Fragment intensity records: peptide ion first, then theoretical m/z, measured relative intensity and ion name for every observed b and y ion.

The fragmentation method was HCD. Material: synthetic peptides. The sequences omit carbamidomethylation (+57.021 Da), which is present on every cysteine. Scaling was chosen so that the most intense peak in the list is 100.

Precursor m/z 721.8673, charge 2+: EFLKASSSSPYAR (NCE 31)
175.119	7	y1+
277.118	41	b2+
390.202	7	b3+
506.272	4	y4+
527.270	32	y10++
583.812	16	y11++
589.334	12	b5+
593.304	6	y5+
657.346	7	y12++
676.366	4	b6+
680.336	14	y6+
767.368	16	y7+
854.400	66	y8+
925.437	100	y9+
1053.532	32	y10+
1166.616	8	y11+

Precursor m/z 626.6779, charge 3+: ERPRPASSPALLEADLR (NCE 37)
175.119	14	y1+
270.156	2	b4++
286.151	7	b2+
288.203	100	y2+
397.717	2	b7++
403.230	1	y3+
441.233	3	b8++
474.267	6	y4+
525.278	9	b10++
539.305	2	b4+
581.820	14	b11++
603.310	10	y5+
638.362	9	b12++
702.883	12	b13++
716.394	11	y6+
738.402	3	b14++
795.915	45	b15++
796.941	16	y15++
829.478	6	y7+
900.515	4	y8+
997.568	5	y9+
1339.722	1	y13+

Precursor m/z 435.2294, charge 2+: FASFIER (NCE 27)
175.119	7	y1+
219.113	26	b2+
304.162	5	y2+
306.145	4	b3+
417.246	16	y3+
564.314	15	y4+
651.346	100	y5+
722.383	31	y6+

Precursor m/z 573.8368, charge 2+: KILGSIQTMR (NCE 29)
175.119	4	y1+
242.186	10	b2+
306.159	1	y2+
355.270	5	b3+
407.207	2	y3+
453.247	2	y8++
535.266	5	y4+
648.350	5	y5+
735.382	7	y6+
792.403	43	y7+
905.487	100	y8+
1018.571	28	y9+

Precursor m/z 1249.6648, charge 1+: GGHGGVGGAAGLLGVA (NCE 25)
366.152	1	b5+
465.220	16	b6+
522.242	7	b7+
579.263	9	b8+
600.372	2	y7+
650.300	25	b9+
721.338	40	b10+
728.430	1	y9+
778.359	13	b11+
785.452	7	y10+
884.520	2	y11+
891.443	58	b12+
941.541	4	y12+
998.563	14	y13+
1004.527	88	b13+
1061.549	33	b14+
1135.622	29	y14+
1160.617	100	b15+

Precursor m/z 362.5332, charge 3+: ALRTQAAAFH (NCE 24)
156.077	100	y1+
171.118	3	b3++
185.128	9	b2+
187.595	2	y3++
221.642	2	b4++
223.113	6	y4++
258.632	3	y5++
285.672	13	b5++
303.145	33	y2+
321.190	9	b6++
341.230	9	b3+
356.709	2	b7++
374.182	43	y3+
442.277	6	b4+
445.219	56	y4+
451.236	83	y8++
507.778	63	y9++
516.257	32	y5+
570.336	30	b5+
641.373	19	b6+
712.410	5	b7+
745.363	2	y7+

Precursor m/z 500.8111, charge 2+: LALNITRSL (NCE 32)
185.128	47	b2+
219.134	2	y2+
298.213	6	b3+
375.235	10	y3+
408.751	3	y7++
412.255	5	b4+
476.283	52	y4+
589.367	40	y5+
703.410	100	y6+
816.494	73	y7+
887.531	37	y8+

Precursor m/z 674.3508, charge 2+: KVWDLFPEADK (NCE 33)
147.113	14	y1+
228.171	12	b2+
262.140	14	y2+
333.177	17	y3+
462.219	9	y4+
529.277	9	b4+
559.272	100	y5+
706.341	27	y6+
789.429	9	b6+
819.425	17	y7+
934.452	22	y8+
1120.531	49	y9+
1219.599	10	y10+

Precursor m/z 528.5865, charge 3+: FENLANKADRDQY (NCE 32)
182.081	52	y1+
277.118	43	b2+
310.140	6	y2+
391.161	14	b3+
448.217	12	y7++
504.245	4	b4+
505.239	19	y8++
540.757	38	y9++
581.268	10	y4+
597.299	26	y10++
654.321	100	y11++
689.325	2	b6+
696.295	22	y5+
718.842	60	y12++
767.332	48	y6+
895.427	14	y7+
1009.470	21	y8+
1080.507	18	y9+

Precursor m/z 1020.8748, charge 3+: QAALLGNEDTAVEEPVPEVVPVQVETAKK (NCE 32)
147.113	4	y1+
200.103	10	b2+
271.140	16	b3+
384.224	14	b4+
447.293	5	y4+
497.308	3	b5+
500.295	11	y9++
576.335	6	y5+
675.404	7	y6+
712.411	27	y13++
803.462	6	y7+
810.472	3	y15++
902.531	4	y8+
912.442	5	b9+
999.583	100	y9+
1013.490	3	b10+
1084.527	16	b11+
1098.652	17	y10+
1183.595	8	b12+
1197.720	13	y11+
1282.658	2	y24++
1312.638	6	b13+
1326.763	3	y12+
1423.816	66	y13+
1441.681	9	b14+
1619.937	17	y15+